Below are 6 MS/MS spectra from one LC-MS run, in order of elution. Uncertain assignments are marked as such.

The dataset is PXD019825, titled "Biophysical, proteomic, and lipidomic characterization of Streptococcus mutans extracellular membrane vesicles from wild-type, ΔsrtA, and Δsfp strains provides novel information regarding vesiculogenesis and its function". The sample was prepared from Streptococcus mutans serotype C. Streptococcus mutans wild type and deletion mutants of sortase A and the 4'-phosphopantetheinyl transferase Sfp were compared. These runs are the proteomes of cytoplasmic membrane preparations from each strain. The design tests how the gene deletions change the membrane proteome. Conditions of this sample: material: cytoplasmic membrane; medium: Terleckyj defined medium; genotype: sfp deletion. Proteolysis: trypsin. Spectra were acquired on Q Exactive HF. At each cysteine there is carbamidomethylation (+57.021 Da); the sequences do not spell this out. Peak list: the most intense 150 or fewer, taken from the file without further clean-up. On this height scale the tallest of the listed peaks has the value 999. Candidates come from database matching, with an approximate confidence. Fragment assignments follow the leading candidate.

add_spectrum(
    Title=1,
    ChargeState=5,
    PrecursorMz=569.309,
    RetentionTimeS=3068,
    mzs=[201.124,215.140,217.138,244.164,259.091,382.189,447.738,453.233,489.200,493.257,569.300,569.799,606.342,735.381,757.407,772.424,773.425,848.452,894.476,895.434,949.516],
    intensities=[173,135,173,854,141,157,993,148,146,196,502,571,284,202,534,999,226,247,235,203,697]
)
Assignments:
201.124  b2+
493.257  y5+
606.342  y6+
735.381  y7+
848.452  y8+
894.476  y17-H2O++
949.516  y9+
Proposed sequence: VTSTAGHAIKANSLEADKVTLELSSTAK (prob. 0.60)

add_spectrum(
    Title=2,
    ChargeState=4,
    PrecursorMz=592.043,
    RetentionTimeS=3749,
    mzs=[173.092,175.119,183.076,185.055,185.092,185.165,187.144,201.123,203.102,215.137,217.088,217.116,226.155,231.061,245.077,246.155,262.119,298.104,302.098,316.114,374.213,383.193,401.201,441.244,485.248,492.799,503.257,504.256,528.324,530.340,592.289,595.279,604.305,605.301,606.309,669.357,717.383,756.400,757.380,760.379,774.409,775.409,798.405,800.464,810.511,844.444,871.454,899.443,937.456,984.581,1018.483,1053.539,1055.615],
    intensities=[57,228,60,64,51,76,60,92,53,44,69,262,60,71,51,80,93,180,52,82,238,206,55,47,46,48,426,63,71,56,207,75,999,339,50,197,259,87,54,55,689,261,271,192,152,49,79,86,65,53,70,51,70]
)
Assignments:
173.092  a2+
175.119  y1+
183.076  b2-H2O+
185.092  TT-H2O internal
187.144  IT-CO internal
203.102  TT internal
215.137  IT internal
226.155  PK internal
245.077  DE internal
246.155  y2+
298.104  b3-H2O+
316.114  b3+
374.213  y3+
401.201  ADIT internal
441.244  TPKN internal
485.248  y4-H2O+
503.257  y4+
504.256  y4+ 13C
604.305  y5+
669.357  PKNTID internal
717.383  y6+
756.400  y7-H2O+
757.380  y7-NH3+
774.409  y7+
775.409  y7+ 13C
Proposed sequence: EADITTPKNTIDEYGLTEQAR (prob. 0.90)
Modified residues: none; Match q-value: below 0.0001; Stretches of unproven order: E1-D3, I4-Y14

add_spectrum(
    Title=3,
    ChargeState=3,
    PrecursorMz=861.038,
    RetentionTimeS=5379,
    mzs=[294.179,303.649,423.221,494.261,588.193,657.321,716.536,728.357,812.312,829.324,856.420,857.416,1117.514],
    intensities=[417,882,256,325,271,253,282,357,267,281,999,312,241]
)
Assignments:
294.179  y2+
423.221  y3+
494.261  y4+
588.193  b5+
657.321  y5+
728.357  y6+
812.312  b7-NH3+
829.324  b7+
856.420  y8+
857.416  y8+ 13C
1117.514  y10+
Proposed sequence: NDQDDLQWYTANNM(ox)GAAYAEFK (prob. 0.90)
Modified residues: oxidation on M14; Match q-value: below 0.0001; Stretches of unproven order: N1-D5, L6-Q7, W8-N12, N13-M14, G15-A16, F21-K22

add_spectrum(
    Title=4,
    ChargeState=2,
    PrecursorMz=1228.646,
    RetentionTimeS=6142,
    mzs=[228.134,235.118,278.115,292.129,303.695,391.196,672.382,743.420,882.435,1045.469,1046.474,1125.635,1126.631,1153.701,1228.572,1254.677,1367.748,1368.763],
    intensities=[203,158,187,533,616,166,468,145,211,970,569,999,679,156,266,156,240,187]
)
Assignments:
228.134  b2+
278.115  NY internal
292.129  YQ internal
391.196  b3+
672.382  y5+
743.420  y6+
1125.635  y10+
1126.631  y10+ 13C
1254.677  y11+
1367.748  y12+
1368.763  y12+ 13C
Proposed sequence: LNYQVDDQLLEPSVVAHQFLK (prob. 0.90)
Modified residues: none; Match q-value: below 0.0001; Stretches of unproven order: L1-N2, Q4-L9, P12-V15, H17-K21

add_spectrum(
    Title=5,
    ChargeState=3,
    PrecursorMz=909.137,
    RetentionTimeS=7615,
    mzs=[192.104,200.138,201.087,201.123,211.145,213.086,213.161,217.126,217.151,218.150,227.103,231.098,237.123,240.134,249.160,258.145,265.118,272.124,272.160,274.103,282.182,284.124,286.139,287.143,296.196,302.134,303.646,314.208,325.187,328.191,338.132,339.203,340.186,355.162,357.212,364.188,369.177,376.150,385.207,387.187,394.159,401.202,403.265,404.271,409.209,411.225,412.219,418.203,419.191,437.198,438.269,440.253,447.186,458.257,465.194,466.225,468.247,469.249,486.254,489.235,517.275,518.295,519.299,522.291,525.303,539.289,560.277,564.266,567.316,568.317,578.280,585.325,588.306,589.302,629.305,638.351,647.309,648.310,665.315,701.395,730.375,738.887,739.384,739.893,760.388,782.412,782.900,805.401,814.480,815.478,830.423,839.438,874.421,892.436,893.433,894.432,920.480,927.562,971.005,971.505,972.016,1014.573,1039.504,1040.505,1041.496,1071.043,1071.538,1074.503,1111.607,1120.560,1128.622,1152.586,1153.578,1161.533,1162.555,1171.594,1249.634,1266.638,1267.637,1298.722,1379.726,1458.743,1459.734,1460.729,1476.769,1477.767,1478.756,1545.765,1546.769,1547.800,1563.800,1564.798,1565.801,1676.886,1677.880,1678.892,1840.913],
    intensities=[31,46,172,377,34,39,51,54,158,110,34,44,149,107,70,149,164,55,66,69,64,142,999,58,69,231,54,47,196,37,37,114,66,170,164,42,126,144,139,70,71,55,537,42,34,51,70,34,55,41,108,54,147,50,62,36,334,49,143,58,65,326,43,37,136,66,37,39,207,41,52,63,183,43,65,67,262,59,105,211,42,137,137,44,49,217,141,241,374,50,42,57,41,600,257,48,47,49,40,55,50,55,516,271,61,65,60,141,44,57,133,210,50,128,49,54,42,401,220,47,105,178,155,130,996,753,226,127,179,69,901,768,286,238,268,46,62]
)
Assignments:
258.145  y2-H2O+
265.118  a2+
272.160  IAS internal
339.203  VKE-H2O internal
357.212  VKE internal
364.188  YTV internal
376.150  b3-H2O+
385.207  ALAE internal
387.187  VEAS internal
394.159  b3+
419.191  ASM(ox)I internal
458.257  TVKE internal
730.375  y15-NH3++
738.887  y15++
739.384  y15++ 13C
782.412  y16++
1041.496  b20++
1249.634  b11+
1458.743  y15-H2O+
1459.734  y15-H2O+ 13C
1460.729  y15-H2O+ 13C2
1476.769  y15+
1477.767  y15+ 13C
1545.765  y16-H2O+
1546.769  y16-NH3+
1563.800  y16+
1564.798  y16+ 13C
1565.801  y16+ 13C2
Proposed sequence: EYTVKELVEASM(ox)IASANSAAIALAEK (prob. 0.45); GDLVTVAETYISPINLFSGTENGKAK via the M+1 peak (prob. 0.30)
Another sequence also explains some of the peaks.

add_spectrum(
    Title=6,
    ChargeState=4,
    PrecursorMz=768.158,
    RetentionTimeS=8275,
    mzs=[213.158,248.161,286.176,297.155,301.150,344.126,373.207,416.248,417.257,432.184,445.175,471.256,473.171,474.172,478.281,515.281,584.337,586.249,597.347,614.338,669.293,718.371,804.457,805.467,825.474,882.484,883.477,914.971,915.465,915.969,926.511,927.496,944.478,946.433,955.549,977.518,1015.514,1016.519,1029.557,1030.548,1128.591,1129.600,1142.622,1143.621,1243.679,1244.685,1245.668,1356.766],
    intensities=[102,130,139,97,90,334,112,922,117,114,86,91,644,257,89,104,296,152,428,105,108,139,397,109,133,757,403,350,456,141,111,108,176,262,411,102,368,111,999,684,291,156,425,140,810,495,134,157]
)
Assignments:
344.126  PMD internal
471.256  IKDN internal
473.171  PMDE internal
474.172  PMDE internal 13C
515.281  y8++
586.249  PMDEI internal
597.347  y4+
825.474  y6+
882.484  y7+
883.477  b9-H2O+
914.971  y15++
915.465  y15++ 13C
915.969  y15++ 13C2
1015.514  b10+
1016.519  b10+ 13C
1029.557  y8+
1128.591  b11+
1129.600  b11+ 13C
1142.622  y9+
1143.621  y9+ 13C
1243.679  y10+
1244.685  y10+ 13C
1356.766  y11+
Proposed sequence: LAMTGAIKDNLLPMDEITIFGLDFFKR (prob. 0.90)
Modified residues: none; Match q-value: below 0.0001; Stretches of unproven order: L1-N10, P13-E16, L22-D23, F24-R27